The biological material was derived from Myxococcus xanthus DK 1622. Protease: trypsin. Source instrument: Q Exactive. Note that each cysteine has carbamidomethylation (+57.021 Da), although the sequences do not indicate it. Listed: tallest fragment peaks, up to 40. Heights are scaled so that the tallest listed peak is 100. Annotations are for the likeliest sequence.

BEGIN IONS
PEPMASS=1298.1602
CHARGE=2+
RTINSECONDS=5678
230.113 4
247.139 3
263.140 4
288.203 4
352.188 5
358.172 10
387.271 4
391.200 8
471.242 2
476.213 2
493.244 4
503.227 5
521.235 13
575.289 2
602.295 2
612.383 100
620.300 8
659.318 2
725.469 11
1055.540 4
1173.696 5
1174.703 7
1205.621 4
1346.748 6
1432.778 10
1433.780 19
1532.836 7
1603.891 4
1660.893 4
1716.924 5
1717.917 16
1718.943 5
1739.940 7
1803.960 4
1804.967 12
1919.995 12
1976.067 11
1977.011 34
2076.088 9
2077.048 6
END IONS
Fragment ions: -
Best match: none found